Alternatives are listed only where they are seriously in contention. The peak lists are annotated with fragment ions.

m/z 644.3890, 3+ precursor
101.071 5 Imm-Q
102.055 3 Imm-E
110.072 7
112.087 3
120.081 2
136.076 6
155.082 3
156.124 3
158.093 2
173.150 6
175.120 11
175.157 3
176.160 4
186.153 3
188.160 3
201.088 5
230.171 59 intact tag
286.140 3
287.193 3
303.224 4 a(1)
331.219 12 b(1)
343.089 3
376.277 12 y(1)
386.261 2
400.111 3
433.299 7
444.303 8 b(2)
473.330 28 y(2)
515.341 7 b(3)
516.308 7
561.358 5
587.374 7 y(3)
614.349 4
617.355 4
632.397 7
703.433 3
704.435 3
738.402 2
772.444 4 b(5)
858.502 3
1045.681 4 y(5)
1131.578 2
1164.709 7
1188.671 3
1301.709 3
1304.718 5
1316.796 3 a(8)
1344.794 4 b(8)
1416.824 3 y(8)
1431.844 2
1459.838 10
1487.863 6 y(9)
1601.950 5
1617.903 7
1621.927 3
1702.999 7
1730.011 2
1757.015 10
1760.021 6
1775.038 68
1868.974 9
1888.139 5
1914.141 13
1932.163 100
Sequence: [TMT6plex]-TLAEQNTK[TMT6plex]NPK[TMT6plex]
Reliability: secure, 99%
Elemental formula: C76[13C]12H150N19[15N]3O25 | Calculated monoisotopic mass: 1930.1456 Da | Precursor mass error: -0.2 ppm | Intensity explained: 30% | Bonds covered: 8 of 10 | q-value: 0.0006 | Protein match: Zinc finger protein 638 (ZNF638, Q14966) | Location: 1509-1519

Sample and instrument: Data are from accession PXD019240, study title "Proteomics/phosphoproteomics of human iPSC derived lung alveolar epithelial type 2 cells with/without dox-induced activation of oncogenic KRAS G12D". The material is from Homo sapiens. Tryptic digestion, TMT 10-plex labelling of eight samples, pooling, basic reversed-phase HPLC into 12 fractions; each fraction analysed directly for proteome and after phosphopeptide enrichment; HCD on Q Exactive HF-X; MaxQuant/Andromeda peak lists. Sample conditions: strain: iPSC line with NKX2-1 GFP and SFTPC tdTomato reporters; material: iPSC-derived alveolar epithelial type 2 cells; genotype: doxycycline-inducible KRAS G12D in AAVS1; extract: whole proteome; tmt mix: doxycycline vs vehicle. Proteolytic enzyme: trypsin. Instrument | Q Exactive HF-X. Fragment m/z values are singly charged equivalents where a charge could be assigned, and as recorded otherwise.